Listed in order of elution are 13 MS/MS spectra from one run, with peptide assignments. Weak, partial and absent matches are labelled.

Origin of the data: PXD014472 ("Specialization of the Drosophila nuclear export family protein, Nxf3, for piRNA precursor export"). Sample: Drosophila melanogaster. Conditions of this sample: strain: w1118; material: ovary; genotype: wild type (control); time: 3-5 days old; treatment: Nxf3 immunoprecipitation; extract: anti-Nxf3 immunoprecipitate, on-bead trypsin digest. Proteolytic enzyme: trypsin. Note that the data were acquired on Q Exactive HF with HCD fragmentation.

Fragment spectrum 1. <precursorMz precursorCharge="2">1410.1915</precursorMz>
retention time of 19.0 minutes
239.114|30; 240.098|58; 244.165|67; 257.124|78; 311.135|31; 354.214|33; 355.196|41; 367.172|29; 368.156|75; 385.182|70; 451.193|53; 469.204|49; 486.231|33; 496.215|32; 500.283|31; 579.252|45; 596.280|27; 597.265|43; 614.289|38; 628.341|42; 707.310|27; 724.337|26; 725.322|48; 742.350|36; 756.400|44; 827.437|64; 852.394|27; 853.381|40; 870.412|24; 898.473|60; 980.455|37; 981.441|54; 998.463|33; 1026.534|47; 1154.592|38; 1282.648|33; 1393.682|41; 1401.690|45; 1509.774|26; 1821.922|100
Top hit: QQAGTQQQQPSQVQQQQAAQQQQPK
Probability correct: 99%
Mods: none
Organism: Drosophila melanogaster
Peak annotations: 239.114 b2-H2O | 240.098 b2-NH3 | 244.165 y2 | 257.124 b2 | 311.135 b3-NH3 | 354.214 y3-H2O | 355.196 y3-NH3 | 367.172 b4-H2O | 368.156 b4-NH3 | 385.182 b4 | 469.204 b5-NH3 | 486.231 b5 | 500.283 y4 | 596.280 b6-H2O | 597.265 b6-NH3 | 614.289 b6 | 628.341 y5 | 724.337 b7-H2O | 725.322 b7-NH3 | 742.350 b7 | 756.400 y6 | 827.437 y7 | 852.394 b8-H2O | 853.381 b8-NH3 | 870.412 b8 | 898.473 y8 | 980.455 b9-H2O | 981.441 b9-NH3 | 998.463 b9 | 1026.534 y9 | 1154.592 y10 | 1282.648 y11 | 1393.682 y12-NH3 | 1401.690 parent-NH3++ | 1509.774 y13 | 1821.922 y16

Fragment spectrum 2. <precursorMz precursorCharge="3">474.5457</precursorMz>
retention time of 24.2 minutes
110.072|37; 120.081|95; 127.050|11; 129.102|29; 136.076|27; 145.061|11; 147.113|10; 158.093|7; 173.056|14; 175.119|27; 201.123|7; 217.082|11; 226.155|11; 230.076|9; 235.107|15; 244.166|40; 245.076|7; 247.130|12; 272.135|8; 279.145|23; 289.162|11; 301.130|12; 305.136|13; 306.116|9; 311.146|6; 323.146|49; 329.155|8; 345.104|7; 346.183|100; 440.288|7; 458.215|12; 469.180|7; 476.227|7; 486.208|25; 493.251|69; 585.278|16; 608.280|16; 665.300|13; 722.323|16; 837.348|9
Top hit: ANHYVN[+0.9840]GGDFGNR
Probability correct: 99%
Mods: deamidation on N6
Organism: Drosophila melanogaster
Peak annotations: 110.072 H immonium | 120.081 F immonium | 136.076 Y immonium | 145.061 int N[+0.9840]G-CO | 158.093 a2 | 173.056 int N[+0.9840]G | 175.119 y1 | 230.076 int N[+0.9840]GG | 247.130 y4++ | 272.135 y2-NH3 | 289.162 y2 | 301.130 int HY | 305.136 b3-H2O | 306.116 b3-NH3 | 323.146 b3 | 329.155 y3-NH3 | 345.104 int N[+0.9840]GGD | 346.183 y3 | 458.215 a4 | 469.180 b4-NH3 | 476.227 y4-NH3 | 486.208 b4 | 493.251 y4 | 585.278 b5 | 608.280 y5 | 665.300 y6 | 722.323 y7 | 837.348 y8

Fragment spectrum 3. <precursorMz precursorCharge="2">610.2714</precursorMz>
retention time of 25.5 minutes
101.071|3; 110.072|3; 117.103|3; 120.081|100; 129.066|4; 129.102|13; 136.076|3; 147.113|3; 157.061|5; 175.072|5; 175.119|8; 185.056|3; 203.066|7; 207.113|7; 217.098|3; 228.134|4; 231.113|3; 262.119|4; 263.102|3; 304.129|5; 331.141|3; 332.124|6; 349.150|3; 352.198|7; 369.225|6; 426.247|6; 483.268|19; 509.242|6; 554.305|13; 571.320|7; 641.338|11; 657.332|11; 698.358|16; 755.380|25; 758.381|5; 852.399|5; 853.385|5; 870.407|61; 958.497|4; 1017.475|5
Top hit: N[+0.9840]SFN[+0.9840]GGSAGGPPR
Probability correct: 98%
Mods: deamidation on N1 and deamidation on N4
Organism: Drosophila melanogaster
Peak annotations: 101.071 int AG-CO | 120.081 F immonium | 129.066 int AG | 175.072 a2 | 175.119 y1 | 185.056 b2-H2O | 203.066 b2 | 263.102 int FN[+0.9840] | 332.124 b3-H2O | 352.198 y3-NH3 | 369.225 y3 | 426.247 y4 | 483.268 y5 | 509.242 y11++ | 554.305 y6 | 641.338 y7 | 698.358 y8 | 755.380 y9 | 852.399 y10-H2O | 853.385 y10-NH3 | 870.407 y10 | 1017.475 y11

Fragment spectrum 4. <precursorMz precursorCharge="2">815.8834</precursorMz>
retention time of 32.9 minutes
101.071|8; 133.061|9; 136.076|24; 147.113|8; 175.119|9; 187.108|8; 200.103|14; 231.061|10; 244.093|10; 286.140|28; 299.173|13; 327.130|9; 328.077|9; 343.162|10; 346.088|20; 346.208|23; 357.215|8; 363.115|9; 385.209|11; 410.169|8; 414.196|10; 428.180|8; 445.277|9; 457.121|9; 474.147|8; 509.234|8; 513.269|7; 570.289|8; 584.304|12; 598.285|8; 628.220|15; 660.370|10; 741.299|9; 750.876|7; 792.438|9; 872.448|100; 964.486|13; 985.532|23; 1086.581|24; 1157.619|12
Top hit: N[+0.9840]N[+0.9840]DQATLPDNTVAQK
Probability correct: 99%
Mods: deamidation on N1 and deamidation on N2
Peak annotations: 101.071 Q immonium | 147.113 y1 | 200.103 int QA | 231.061 b2 | 244.093 int DQ | 299.173 int VAQ | 327.130 int PDN | 328.077 b3-H2O | 346.088 b3 | 346.208 y3 | 428.180 int PDNT | 445.277 y4 | 457.121 b4-NH3 | 474.147 b4 | 598.285 int PDNTVA | 628.220 b6-H2O | 660.370 y6 | 741.299 b7-H2O | 872.448 y8 | 985.532 y9 | 1086.581 y10 | 1157.619 y11

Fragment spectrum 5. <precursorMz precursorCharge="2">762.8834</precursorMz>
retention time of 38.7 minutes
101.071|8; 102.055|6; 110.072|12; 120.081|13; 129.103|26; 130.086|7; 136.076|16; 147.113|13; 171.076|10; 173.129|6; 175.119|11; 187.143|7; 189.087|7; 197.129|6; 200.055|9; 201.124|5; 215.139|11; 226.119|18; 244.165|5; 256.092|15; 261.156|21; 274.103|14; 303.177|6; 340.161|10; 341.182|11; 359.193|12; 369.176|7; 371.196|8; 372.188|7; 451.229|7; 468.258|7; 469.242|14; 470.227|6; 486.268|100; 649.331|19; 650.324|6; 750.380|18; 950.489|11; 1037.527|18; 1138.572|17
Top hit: GN[+0.9840]TLTSSITYPQNK
Probability correct: 98%
Mods: deamidation on N2
Organism: Drosophila melanogaster
Peak annotations: 101.071 Q immonium | 129.103 y1-H2O | 130.086 y1-NH3 | 136.076 Y immonium | 147.113 y1 | 171.076 int TS-H2O | 173.129 int SI-CO | 187.143 int TL-CO | 189.087 int TS | 197.129 int TL-H2O | 201.124 int SI | 215.139 int TL | 226.119 int PQ | 256.092 b3-H2O | 261.156 y2 | 274.103 b3 | 340.161 int PQN | 369.176 b4-H2O | 372.188 y3-NH3 | 468.258 y4-H2O | 469.242 y4-NH3 | 470.227 b5-H2O | 486.268 y4 | 649.331 y5 | 750.380 y6 | 950.489 y8 | 1037.527 y9 | 1138.572 y10

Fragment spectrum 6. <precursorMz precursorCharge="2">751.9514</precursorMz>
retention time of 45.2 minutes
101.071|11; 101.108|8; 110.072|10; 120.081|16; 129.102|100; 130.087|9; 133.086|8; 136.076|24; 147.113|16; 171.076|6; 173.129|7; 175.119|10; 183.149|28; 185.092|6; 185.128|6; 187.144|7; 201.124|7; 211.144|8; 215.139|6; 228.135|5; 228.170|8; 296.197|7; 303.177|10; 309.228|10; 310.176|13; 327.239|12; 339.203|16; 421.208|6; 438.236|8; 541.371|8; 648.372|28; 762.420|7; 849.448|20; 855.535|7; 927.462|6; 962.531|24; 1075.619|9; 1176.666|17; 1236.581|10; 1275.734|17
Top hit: KVVTIISNPLQYK
Probability correct: 99%
Mods: none
Peak annotations: 101.071 Q immonium | 101.108 a1 | 129.102 y1-H2O | 130.087 y1-NH3 | 136.076 Y immonium | 147.113 y1 | 173.129 int VT-CO | 187.144 int TI-CO | 201.124 int VT | 211.144 b2-NH3 | 215.139 int TI | 228.170 b2 | 309.228 b3-H2O | 310.176 y2 | 327.239 b3 | 339.203 int PLQ | 421.208 y3-NH3 | 438.236 y3 | 541.371 b5 | 648.372 y5 | 762.420 y6 | 849.448 y7 | 855.535 b8 | 962.531 y8 | 1075.619 y9 | 1176.666 y10 | 1275.734 y11

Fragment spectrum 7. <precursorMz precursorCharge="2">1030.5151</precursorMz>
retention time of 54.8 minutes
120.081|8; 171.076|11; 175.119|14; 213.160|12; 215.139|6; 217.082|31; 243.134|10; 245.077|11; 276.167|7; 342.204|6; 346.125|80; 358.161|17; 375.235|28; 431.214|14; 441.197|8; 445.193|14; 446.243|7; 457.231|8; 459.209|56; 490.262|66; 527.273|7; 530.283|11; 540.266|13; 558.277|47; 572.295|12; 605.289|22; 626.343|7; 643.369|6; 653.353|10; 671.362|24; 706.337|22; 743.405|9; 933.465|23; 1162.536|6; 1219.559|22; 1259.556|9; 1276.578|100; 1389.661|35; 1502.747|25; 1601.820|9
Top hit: TDEIVLIGGNDNITN[+0.9840]DVTR
Probability correct: 99%
Mods: deamidation on N15
Organism: Drosophila melanogaster
Peak annotations: 175.119 y1 | 213.160 int IV | 215.139 int IT | 217.082 b2 | 243.134 int EI | 245.077 int DE | 276.167 y2 | 342.204 int EIV | 346.125 b3 | 358.161 int DEI | 375.235 y3 | 431.214 a4 | 441.197 b4-H2O | 445.193 int ITN[+0.9840]D | 457.231 int DEIV | 459.209 b4 | 490.262 y4 | 530.283 a5 | 540.266 b5-H2O | 558.277 b5 | 605.289 y5 | 643.369 a6 | 653.353 b6-H2O | 671.362 b6 | 706.337 y6 | 933.465 y8 | 1162.536 y10 | 1219.559 y11 | 1259.556 y12-NH3 | 1276.578 y12 | 1389.661 y13 | 1502.747 y14 | 1601.820 y15

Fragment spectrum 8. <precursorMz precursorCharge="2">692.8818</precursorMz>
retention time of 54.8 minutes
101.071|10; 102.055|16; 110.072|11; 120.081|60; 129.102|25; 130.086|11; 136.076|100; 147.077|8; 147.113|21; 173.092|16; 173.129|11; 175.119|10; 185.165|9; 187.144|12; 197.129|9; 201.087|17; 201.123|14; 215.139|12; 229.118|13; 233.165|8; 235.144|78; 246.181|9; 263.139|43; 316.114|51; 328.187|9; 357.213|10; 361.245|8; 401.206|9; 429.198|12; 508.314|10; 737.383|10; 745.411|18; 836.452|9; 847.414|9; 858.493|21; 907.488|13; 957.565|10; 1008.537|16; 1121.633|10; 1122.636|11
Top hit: YVITAVNDFTIK isolated at M+1
Probability correct: 99%
Mods: none
Organism: Drosophila melanogaster
Peak annotations: 120.081 F immonium | 129.102 y1-H2O | 130.086 y1-NH3 | 136.076 Y immonium | 147.113 y1 | 173.092 int TA | 187.144 int IT-CO | 197.129 int IT-H2O | 215.139 int IT | 235.144 a2 | 263.139 b2 | 361.245 y3 | 508.314 y4 | 737.383 y6 | 836.452 y7 | 907.488 y8 | 1008.537 y9

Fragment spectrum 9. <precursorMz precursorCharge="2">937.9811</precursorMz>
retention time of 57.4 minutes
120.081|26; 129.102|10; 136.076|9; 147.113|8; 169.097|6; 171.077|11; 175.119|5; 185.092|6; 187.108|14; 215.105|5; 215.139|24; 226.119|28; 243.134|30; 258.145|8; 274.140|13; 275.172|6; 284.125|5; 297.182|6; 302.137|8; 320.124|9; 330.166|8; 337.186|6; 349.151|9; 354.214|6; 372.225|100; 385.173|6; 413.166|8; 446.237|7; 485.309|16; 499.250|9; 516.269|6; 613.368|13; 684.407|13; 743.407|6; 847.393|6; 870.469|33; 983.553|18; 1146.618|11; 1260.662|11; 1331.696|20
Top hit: IESN[+0.9840]VANYLGEAGALPQK
Probability correct: 95%
Mods: deamidation on N4
Peak annotations: 129.102 y1-H2O | 136.076 Y immonium | 147.113 y1 | 187.108 int N[+0.9840]V-CO | 215.105 int N[+0.9840]V | 215.139 a2 | 226.119 int PQ | 243.134 b2 | 258.145 y2-NH3 | 275.172 y2 | 284.125 int SN[+0.9840]V-H2O | 302.137 int SN[+0.9840]V | 330.166 b3 | 349.151 int ANY | 354.214 y3-H2O | 372.225 y3 | 485.309 y4 | 613.368 y6 | 684.407 y7 | 870.469 y9 | 983.553 y10 | 1146.618 y11 | 1260.662 y12 | 1331.696 y13

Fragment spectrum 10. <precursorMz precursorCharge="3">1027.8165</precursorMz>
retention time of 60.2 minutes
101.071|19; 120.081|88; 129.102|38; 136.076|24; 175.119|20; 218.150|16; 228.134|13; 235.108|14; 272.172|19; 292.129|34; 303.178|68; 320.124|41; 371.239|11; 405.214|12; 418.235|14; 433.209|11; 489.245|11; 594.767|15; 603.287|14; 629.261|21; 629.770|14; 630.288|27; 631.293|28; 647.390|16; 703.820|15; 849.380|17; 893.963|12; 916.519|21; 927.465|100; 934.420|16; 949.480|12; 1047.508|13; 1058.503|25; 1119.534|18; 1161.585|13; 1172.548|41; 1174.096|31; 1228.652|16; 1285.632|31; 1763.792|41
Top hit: TDKVQEDEEELDIDMELLEQDGDSKR isolated at M+2
Probability correct: 60%
Could also be: MTSYRPEFSASEQSQIDAEFSRLASNK isolated at M+2 (5%)
Peak annotations under the best match: 101.071 Q immonium | 175.119 y1 | 934.420 y8 | 1047.508 y9 | 1763.792 y15

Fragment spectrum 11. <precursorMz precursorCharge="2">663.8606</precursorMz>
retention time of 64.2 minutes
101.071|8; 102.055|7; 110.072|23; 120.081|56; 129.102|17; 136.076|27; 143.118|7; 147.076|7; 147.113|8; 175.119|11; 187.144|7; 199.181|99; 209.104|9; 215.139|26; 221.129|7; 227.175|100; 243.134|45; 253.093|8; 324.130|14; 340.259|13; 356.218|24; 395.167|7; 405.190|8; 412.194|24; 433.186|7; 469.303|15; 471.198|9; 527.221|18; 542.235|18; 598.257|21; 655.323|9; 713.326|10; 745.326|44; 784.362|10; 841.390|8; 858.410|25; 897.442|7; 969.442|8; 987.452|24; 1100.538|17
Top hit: LLIEIFADHAGQ
Probability correct: 99%
Mods: none
Peak annotations: 101.071 Q immonium | 102.055 E immonium | 110.072 H immonium | 120.081 F immonium | 147.076 y1 | 199.181 a2 | 209.104 int HA | 215.139 int IE-CO | 227.175 b2 | 243.134 int IE | 253.093 int DH | 324.130 int ADH | 340.259 b3 | 356.218 int LIE | 395.167 y4-NH3 | 412.194 y4 | 469.303 b4 | 471.198 int FADH | 527.221 y5 | 598.257 y6 | 745.326 y7 | 841.390 y8-NH3 | 858.410 y8 | 969.442 y9-H2O | 987.452 y9 | 1100.538 y10

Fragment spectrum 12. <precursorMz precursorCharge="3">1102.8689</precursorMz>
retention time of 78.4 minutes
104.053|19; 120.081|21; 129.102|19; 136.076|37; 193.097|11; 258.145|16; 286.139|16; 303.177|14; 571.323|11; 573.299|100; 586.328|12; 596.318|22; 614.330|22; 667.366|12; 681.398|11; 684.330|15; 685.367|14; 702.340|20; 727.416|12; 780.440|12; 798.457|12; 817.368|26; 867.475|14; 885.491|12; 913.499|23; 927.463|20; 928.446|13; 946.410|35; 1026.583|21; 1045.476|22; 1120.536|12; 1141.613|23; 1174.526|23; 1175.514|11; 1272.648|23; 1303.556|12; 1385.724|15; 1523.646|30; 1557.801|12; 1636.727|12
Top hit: KLDTIENVIDMLN[+0.9840]GIIGYEEVEDEPSNQK
Probability correct: 90%
Mods: deamidation on N13
Peak annotations: 104.053 M immonium | 129.102 y1-H2O | 136.076 Y immonium | 258.145 y2-NH3 | 286.139 int LN[+0.9840]G | 573.299 y5 | 684.330 y6-H2O | 702.340 y6 | 817.368 y7 | 913.499 b8 | 946.410 y8 | 1026.583 b9 | 1045.476 y9 | 1141.613 b10 | 1174.526 y10 | 1272.648 b11 | 1303.556 y11 | 1385.724 b12 | 1523.646 y13 | 1636.727 y14

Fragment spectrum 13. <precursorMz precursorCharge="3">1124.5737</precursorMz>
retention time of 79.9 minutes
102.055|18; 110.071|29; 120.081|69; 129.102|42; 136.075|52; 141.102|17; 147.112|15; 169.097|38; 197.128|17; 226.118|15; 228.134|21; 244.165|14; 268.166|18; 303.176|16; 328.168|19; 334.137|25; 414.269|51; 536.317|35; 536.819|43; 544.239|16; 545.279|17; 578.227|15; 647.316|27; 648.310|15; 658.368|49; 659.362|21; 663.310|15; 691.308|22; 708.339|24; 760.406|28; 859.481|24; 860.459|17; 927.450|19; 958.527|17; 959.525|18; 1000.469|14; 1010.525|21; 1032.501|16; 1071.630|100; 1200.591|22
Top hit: FGEFNLPVMVESPPEN[+0.9840]YSFIPPNVHLPGIK isolated at M+2
Probability correct: 55%
Peak annotations: 102.055 E immonium | 110.071 H immonium | 120.081 F immonium | 129.102 y1-H2O | 136.075 Y immonium | 147.112 y1 | 197.128 int PV | 228.134 int NL | 268.166 int LPG | 328.168 int PVM | 334.137 b3 | 414.269 y4 | 536.317 y10++ | 536.819 y10++ isotope | 545.279 int PPNVH | 578.227 b5-NH3 | 658.368 int PPNVHL | 691.308 b6-NH3 | 708.339 b6 | 1010.525 y18++ | 1071.630 y10